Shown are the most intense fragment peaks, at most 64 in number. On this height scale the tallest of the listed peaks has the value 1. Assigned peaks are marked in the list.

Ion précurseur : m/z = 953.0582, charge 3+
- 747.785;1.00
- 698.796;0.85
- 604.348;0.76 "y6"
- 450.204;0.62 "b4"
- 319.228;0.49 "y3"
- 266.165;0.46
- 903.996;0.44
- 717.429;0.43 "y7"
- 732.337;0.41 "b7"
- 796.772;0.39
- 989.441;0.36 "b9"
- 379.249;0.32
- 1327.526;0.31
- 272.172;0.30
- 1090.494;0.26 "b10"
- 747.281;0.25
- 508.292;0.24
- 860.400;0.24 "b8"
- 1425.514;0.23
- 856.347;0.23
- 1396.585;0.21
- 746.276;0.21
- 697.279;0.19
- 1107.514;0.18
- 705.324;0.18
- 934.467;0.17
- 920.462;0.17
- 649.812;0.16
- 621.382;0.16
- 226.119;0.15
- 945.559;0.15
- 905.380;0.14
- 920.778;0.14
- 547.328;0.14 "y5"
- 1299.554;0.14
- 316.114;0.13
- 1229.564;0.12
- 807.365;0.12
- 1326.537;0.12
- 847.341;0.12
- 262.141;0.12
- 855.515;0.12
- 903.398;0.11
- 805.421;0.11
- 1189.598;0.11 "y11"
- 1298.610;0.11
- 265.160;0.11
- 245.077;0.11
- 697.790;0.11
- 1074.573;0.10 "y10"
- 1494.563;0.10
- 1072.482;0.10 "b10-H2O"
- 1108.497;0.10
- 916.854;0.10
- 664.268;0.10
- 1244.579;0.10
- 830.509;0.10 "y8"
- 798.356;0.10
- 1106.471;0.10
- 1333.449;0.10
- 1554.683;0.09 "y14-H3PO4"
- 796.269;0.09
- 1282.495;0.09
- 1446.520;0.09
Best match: GR(+6)DDPGQQETDS(ph)S(ph)EDEDIIGPMPAK(+4), probability 95%
Mods: a heavy SILAC label on R2, phosphorylation on S12, phosphorylation on S13 and a SILAC label on K25
Theoretical neutral mass: 2856.1443 Da
Intensity explained: 30%
Measured neutral mass: 2856.153 Da
Stretches of unproven order: G1-D4, P5-Q7, D11-E14, E16-D17, P21-M22, P23-K25

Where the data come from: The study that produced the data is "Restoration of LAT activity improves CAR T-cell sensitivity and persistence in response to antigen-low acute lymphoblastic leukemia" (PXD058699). Sample: Homo sapiens. Experimental condition: strain: Jurkat (CD22BBz CAR clone) co-incubated with NALM6; material: cells; time: 15 min co-incubation; extract: phosphopeptides (TiO2 and Fe-NTA enrichment); fraction: high pH fraction 6. Peptides were produced with trypsin as the protease. Mass spectrometer Q Exactive HF-X, fragmentation HCD.